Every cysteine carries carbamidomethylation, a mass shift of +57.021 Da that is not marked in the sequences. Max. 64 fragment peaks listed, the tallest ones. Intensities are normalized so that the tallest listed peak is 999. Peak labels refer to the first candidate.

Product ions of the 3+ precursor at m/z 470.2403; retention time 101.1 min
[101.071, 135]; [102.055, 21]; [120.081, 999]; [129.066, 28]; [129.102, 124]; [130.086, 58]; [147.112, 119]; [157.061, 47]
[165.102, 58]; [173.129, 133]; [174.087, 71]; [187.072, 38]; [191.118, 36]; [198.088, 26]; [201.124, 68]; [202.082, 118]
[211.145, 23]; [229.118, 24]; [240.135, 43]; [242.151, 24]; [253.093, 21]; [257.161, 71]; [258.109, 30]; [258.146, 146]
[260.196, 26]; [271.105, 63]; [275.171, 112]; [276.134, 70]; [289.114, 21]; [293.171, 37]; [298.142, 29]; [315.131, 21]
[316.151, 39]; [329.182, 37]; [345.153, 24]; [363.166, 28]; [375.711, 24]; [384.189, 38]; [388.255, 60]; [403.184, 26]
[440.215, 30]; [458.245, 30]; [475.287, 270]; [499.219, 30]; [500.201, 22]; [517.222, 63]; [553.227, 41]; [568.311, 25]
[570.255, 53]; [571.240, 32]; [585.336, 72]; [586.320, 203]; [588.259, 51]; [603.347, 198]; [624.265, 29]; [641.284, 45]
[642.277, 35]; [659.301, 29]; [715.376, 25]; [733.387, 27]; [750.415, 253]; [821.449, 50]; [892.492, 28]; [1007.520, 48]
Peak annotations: 101.07 = Q immonium | 120.08 = F immonium | 129.10 = y1-18 | 130.09 = y1-17 | 147.11 = y1 | 173.13 = internal-SI-28 | 174.09 = a2 | 187.07 = internal-DA | 201.12 = internal-SI | 202.08 = b2 | 229.12 = internal-ID | 242.15 = internal-LQ | 257.16 = y2-18 | 258.11 = internal-DAA | 258.15 = y2-17 | 271.11 = b3-18 | 275.17 = y2 | 276.13 = internal-FQ | 289.11 = b3 | 293.17 = y5-18(2+) | 298.14 = internal-SID-18 | 316.15 = internal-SID | 329.18 = internal-QSL | 345.15 = internal-FQS-18 | 363.17 = internal-FQS | 375.71 = y6(2+) | 384.19 = b4-18 | 388.26 = y3 | 403.18 = internal-SSID | 475.29 = y4 | 499.22 = b5-18 | 500.20 = b5-17 | 517.22 = b5 | 570.26 = b6-18 | 571.24 = b6-17 | 585.34 = y5-18 | 586.32 = y5-17 | 588.26 = b6 | 603.35 = y5 | 641.28 = b7-18 | 642.28 = b7-17 | 659.30 = b7 | 733.39 = y6-17 | 750.42 = y6 | 821.45 = y7 | 892.49 = y8 | 1007.52 = y9
Peptide matches:
1. NSSIDAAFQSLQK: 0.99
Chemical formula: C60H97N17O22
Monoisotopic mass: 1407.6994 Da
Precursor error: -0.2 ppm
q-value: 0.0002
Precursor neutral mass: 1407.699 Da
Residues whose order the peaks leave open: N1-S2

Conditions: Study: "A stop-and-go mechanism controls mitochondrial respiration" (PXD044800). Sample: Saccharomyces cerevisiae. Sample conditions: material: mitochondria. The digest was prepared with trypsin. Which instrument? Orbitrap Exploris 480.